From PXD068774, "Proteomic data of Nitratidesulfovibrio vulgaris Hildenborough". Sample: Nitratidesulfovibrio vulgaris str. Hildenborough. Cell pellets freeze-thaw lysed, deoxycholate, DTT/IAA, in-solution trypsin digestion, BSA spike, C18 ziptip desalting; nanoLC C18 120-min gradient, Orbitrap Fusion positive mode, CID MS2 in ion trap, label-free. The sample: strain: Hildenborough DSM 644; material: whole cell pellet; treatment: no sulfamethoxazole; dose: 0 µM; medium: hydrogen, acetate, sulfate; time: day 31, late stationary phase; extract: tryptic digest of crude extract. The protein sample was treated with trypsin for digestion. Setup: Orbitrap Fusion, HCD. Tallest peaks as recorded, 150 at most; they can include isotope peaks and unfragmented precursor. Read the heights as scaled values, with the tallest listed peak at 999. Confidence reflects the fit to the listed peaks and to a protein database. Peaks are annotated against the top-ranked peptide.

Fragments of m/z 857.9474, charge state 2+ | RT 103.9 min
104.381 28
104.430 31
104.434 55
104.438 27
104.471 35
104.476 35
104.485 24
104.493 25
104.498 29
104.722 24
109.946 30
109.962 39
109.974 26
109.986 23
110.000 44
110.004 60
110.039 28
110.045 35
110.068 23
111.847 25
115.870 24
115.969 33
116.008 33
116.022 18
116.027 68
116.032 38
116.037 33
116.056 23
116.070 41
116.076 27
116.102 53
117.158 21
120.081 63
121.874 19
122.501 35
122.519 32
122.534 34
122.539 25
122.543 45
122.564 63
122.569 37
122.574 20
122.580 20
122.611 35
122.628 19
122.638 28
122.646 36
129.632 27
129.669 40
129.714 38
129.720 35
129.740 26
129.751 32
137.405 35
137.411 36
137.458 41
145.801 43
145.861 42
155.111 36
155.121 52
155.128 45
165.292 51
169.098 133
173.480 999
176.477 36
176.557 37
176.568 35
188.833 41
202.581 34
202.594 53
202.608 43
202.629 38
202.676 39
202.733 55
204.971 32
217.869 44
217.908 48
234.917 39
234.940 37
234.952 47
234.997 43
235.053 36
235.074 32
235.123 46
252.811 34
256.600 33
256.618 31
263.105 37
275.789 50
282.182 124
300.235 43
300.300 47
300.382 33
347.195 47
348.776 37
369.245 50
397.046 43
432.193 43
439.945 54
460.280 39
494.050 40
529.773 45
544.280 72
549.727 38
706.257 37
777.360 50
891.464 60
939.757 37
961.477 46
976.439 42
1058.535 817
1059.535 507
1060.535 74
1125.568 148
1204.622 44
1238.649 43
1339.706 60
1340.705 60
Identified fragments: 777.360 = y6; 961.477 = y8 +LA; 1058.535 = y9 +P; 529.773 = y9^2; 1339.706 = y12 +PAL; 263.105 = b2 +FD; 544.280 = b5 +LPA; 120.081 = immonium F; 1059.535 = y9 isotope; 1060.535 = y9 2nd isotope; 1340.705 = y12 isotope
Peptide: FDLPALPLAEEIC[Carbamidomethyl]AR
Probability correct: 90%
Not ruled out: -
Mods: carbamidomethylation on C13
Elemental formula: C77H123N19O23S
Calculated monoisotopic mass: 1713.8760 Da
Precursor error: +2.5 ppm
Matched intensity: 26%
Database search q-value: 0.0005
From protein: Peptidase, M29 family (DVU_0759, Q72E20)
Species: Nitratidesulfovibrio vulgaris
Measured neutral mass: 1713.880 Da